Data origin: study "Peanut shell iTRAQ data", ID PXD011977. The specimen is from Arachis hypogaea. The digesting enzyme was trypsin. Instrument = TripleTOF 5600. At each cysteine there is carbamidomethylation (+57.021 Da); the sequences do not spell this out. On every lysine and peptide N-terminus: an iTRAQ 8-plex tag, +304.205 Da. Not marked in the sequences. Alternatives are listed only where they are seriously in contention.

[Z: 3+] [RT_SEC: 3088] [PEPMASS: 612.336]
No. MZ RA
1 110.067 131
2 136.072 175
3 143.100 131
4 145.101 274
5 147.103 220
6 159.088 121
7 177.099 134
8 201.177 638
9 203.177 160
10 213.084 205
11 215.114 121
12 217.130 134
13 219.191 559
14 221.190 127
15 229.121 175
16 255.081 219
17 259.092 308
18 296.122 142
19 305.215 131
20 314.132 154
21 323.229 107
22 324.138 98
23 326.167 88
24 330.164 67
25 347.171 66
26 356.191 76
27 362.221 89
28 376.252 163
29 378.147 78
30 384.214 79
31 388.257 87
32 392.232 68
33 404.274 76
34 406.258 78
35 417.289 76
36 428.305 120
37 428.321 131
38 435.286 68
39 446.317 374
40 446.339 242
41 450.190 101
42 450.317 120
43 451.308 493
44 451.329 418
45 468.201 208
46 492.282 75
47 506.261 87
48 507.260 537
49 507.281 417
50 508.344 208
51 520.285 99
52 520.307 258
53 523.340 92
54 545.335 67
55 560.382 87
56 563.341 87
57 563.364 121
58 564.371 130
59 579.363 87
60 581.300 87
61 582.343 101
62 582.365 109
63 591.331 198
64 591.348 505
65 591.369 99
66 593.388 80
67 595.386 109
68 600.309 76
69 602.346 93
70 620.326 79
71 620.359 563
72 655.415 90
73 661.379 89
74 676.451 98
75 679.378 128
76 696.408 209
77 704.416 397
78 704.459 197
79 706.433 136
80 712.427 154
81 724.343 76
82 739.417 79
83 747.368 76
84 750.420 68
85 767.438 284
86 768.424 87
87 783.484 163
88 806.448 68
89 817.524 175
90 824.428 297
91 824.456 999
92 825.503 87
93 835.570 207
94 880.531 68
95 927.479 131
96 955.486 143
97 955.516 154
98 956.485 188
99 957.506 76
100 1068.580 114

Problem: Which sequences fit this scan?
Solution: SDLFGMLANMK (very high)

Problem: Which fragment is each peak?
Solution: {"451.329": "y1", "582.365": "y2", "696.408": "y3", "880.531": "y5", "507.281": "b2", "620.359": "b3", "767.438": "b4", "824.456": "b5", "955.486": "b6", "1068.580": "b7", "679.378": "y3-NH3", "750.420": "y4-NH3", "602.346": "b3-H2O", "806.448": "b5-H2O", "305.215": "tag ion"}

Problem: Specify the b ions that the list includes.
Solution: b2, b3, b4, b5, b6 and b7.

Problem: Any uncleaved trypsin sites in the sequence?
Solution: No.